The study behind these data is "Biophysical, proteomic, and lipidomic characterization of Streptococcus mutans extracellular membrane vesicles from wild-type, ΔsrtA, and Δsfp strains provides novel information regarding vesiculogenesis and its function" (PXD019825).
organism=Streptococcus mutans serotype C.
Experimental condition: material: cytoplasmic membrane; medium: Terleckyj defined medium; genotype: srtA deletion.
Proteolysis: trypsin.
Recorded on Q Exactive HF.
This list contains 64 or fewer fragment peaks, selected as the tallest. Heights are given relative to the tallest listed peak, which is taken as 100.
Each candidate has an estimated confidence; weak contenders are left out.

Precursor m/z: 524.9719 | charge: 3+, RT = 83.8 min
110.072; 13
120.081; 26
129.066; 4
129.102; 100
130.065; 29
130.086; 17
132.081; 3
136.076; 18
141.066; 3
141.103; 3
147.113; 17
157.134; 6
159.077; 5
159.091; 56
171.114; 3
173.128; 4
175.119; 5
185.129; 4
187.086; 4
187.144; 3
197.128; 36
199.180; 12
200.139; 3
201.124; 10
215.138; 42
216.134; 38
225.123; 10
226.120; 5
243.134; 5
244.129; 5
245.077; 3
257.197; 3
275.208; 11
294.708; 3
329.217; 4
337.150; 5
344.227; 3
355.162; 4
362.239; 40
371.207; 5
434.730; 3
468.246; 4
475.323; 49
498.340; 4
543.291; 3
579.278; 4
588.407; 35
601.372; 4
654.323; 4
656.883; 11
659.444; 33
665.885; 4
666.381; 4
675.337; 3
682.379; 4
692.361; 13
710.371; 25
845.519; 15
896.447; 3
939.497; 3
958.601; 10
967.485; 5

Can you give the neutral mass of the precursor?
Multiplying (m/z − 1.00728) by 3 gives a neutral mass of 1571.894 Da.

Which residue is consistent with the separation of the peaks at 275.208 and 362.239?
With a residue mass of 87.032, serine (S) matches the gap of 87.031.

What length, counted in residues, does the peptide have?
Number of residues: 13.

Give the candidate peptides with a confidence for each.
ELEDKLWALISKK (firm, 99%)

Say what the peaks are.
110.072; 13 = unassigned
120.081; 26 = unassigned
129.066; 4 = unassigned
129.102; 100 = y1-H2O
130.065; 29 = unassigned
130.086; 17 = y1-NH3
132.081; 3 = unassigned
136.076; 18 = unassigned
141.066; 3 = unassigned
141.103; 3 = unassigned
147.113; 17 = y1
157.134; 6 = internal-AL-CO
159.077; 5 = unassigned
159.091; 56 = imm. W
171.114; 3 = unassigned
173.128; 4 = internal-IS-CO
175.119; 5 = unassigned
185.129; 4 = internal-AL
187.086; 4 = unassigned
187.144; 3 = unassigned
197.128; 36 = unassigned
199.180; 12 = unassigned
200.139; 3 = unassigned
201.124; 10 = internal-IS
215.138; 42 = a2
216.134; 38 = internal-SK
225.123; 10 = b2-H2O
226.120; 5 = unassigned
243.134; 5 = b2
244.129; 5 = internal-DK
245.077; 3 = internal-ED
257.197; 3 = y2-H2O
275.208; 11 = y2
294.708; 3 = y5++
329.217; 4 = internal-ISK
337.150; 5 = unassigned
344.227; 3 = y3-H2O
355.162; 4 = unassigned
362.239; 40 = y3
371.207; 5 = internal-LWA
434.730; 3 = unassigned
468.246; 4 = unassigned
475.323; 49 = y4
498.340; 4 = unassigned
543.291; 3 = internal-DKLW
579.278; 4 = unassigned
588.407; 35 = y5
601.372; 4 = y10++
654.323; 4 = unassigned
656.883; 11 = y11-H2O++
659.444; 33 = y6
665.885; 4 = y11++
666.381; 4 = y11++ isotope
675.337; 3 = unassigned
682.379; 4 = unassigned
692.361; 13 = unassigned
710.371; 25 = b6-H2O
845.519; 15 = y7
896.447; 3 = b7-H2O
939.497; 3 = unassigned
958.601; 10 = y8
967.485; 5 = b8-H2O

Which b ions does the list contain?
b2.

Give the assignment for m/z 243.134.
m/z 243.134 = b2; the first 2 residues (EL), charge 1+.

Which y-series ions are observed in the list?
y1, y2, y3, y4, y5, y6, y7, y8, y10 and y11.